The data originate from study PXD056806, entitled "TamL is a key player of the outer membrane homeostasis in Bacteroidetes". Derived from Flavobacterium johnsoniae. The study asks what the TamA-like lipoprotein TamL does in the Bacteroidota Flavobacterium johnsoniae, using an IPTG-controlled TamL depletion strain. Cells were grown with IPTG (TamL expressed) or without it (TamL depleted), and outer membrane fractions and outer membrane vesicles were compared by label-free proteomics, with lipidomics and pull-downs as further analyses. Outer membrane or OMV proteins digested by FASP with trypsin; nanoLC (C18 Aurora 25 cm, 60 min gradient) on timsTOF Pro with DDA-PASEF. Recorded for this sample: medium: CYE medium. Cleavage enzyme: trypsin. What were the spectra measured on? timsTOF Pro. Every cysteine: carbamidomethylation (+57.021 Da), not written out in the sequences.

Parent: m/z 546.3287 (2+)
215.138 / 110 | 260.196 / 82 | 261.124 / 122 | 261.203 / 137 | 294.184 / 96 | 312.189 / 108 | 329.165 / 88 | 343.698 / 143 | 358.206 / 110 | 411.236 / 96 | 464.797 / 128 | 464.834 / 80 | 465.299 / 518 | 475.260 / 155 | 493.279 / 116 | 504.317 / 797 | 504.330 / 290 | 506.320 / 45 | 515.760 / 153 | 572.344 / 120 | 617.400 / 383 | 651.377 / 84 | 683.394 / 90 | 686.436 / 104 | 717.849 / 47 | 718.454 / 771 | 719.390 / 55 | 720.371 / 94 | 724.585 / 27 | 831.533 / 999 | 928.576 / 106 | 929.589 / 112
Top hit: YPLTIPFIK, probability 99%
Chemical formula: C56H86N10O12
Monoisotopic mass: 1090.6427 Da
Error: +0.2 ppm
Explained intensity: 61%
Measured neutral mass: 1090.643 Da
Stretches of unproven order: P6-F7, I8-K9
Fragment ions: [(831.533, "y7"), (504.317, "y4"), (718.454, "y6"), (617.400, "y5"), (475.260, "b4"), (464.797, "y8^2+"), (261.124, "b2"), (215.138, "internal LT"), (312.189, "internal PLT"), (928.576, "y8"), (294.184, "internal PLT-H2O"), (260.196, "y2")]